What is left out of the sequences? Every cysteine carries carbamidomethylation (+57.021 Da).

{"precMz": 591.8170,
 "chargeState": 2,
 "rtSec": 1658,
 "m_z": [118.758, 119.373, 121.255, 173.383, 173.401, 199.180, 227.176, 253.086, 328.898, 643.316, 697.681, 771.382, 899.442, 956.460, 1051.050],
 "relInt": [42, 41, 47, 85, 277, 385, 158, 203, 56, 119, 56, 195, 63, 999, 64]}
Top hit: LIGQQFSYAR - very likely, 90%
Formula: C54H83N15O15 | Mass error: +0.1 ppm | Bonds covered: 4 of 9 | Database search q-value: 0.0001 | Protein: Potassium-transporting ATPase KdpC subunit (kdpC1, A0A0D8FU99) | Precursor neutral mass: 1181.619 Da | Stretches of unproven order: F6-R10
Assignments:
ion	m/z
a2	199.180
b2	227.176
y5	643.316
y6	771.382
y7	899.442
y8	956.460

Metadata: Source organism: Ferrimicrobium acidiphilum DSM 19497. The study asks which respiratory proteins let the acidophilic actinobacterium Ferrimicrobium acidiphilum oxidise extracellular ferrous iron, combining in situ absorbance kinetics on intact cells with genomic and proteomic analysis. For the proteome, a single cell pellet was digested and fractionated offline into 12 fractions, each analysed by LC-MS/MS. Protein digestion was performed with trypsin. The spectra come from Orbitrap Fusion, and fragmentation was by HCD.